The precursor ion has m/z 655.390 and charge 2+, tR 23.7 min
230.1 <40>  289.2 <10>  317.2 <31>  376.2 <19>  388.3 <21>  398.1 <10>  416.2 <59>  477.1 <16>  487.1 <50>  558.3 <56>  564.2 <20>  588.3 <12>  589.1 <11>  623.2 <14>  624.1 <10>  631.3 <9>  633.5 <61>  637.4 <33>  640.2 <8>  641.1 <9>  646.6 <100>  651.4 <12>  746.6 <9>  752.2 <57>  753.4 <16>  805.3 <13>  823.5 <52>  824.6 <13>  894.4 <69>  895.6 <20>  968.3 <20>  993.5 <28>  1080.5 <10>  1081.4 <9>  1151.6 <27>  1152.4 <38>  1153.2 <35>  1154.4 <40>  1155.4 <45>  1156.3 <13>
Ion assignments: 376.2 = y_1, 477.1 = y_2, 564.2 = y_3, 651.4 = y_4, 752.2 = y_5, 823.5 = y_6, 894.4 = y_7, 993.5 = y_8, 317.2 = b_1, 416.2 = b_2, 487.1 = b_3, 558.3 = b_4, 398.1 = b_2-H2O, 289.2 = a_1, 388.3 = a_2, 631.3 = a_5, 805.3 = y_6-H2O or a_7, 646.6 = p-H2O^2+, 753.4 = y_5 13C, 824.6 = y_6 13C
ID: (tmt)-SVAATSSTK(tmt)
Confidence: 99%
Monoisotopic mass: 1308.7655 Da; Explained intensity: 59%; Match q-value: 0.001; Cleavage: one end was not made by the enzyme

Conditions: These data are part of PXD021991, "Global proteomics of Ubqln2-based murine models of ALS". The study's record names Homo sapiens and Mus musculus. Recorded for this sample: material: hippocampus; tmt channels: Ubqln2 knockout and wild type littermates mixed; method: TMT10-plex SPS-MS3, Orbitrap Fusion; fraction: 7. The proteins had been digested by trypsin. Fragmentation | CID. Expect fragment mass errors of up to 0.5 m/z.